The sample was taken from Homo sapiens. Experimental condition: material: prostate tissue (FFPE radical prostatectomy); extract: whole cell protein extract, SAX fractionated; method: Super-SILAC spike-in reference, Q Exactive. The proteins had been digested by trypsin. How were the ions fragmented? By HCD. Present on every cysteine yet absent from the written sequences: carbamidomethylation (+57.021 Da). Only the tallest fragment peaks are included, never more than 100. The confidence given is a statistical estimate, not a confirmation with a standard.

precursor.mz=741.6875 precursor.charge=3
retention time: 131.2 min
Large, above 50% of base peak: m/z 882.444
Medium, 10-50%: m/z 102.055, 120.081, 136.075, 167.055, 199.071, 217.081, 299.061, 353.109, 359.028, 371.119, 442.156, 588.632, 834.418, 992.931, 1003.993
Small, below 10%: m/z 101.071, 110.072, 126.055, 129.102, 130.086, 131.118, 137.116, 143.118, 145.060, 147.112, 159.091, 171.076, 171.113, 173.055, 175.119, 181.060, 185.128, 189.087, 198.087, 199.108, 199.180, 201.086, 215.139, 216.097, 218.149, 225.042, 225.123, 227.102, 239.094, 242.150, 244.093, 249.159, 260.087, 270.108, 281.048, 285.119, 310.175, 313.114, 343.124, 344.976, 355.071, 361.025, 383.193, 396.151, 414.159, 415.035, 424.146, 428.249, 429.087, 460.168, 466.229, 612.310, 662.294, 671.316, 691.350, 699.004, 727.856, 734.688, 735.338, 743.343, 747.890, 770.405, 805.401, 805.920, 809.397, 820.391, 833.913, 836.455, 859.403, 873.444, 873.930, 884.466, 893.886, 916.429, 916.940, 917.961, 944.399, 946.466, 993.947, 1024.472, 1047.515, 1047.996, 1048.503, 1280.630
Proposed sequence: ESDGAPGDLTSLEN(+0.98)ERQIYK 90%; or ESDGAPGDLTSLENERQ(+0.98)IYK 5%
Too few site-determining ions to place the modification firmly.
Monoisotopic mass: 2222.0339 Da; Measured neutral mass: 2222.041 Da; Order not shown by the fragments: S11-N14, E15-I18
Assigned peaks, assuming the first: 882.44 is y15^2+; 371.12 is b4-H2O; 136.08 is imm(Y); 199.07 is b2-H2O; 834.42 is y14^2+ iso1; 1003.99 is y18^2+; 102.06 is a1; 442.16 is b5-H2O; 217.08 is b2; 189.09 is a2; 129.10 is y1-H2O; 833.91 is y14^2+; 242.15 is int. QI; 310.18 is y2; 917.96 is y16^2+; 747.89 is y12^2+; 147.11 is y1; 270.11 is int. PGD; 145.06 is int. DG-CO; 873.44 is y15-H2O^2+; 946.47 is y17^2+; 873.93 is y15-NH3^2+; 101.07 is imm(Q); 691.35 is y11^2+; 173.06 is int. DG; 244.09 is int. DGA; 805.40 is y13^2+; 215.14 is int. LT; 1047.52 is y19^2+; 836.46 is y6; 130.09 is y1-NH3; 383.19 is int. PGDL; 1280.63 is y10; 260.09 is int. SDG; 460.17 is b5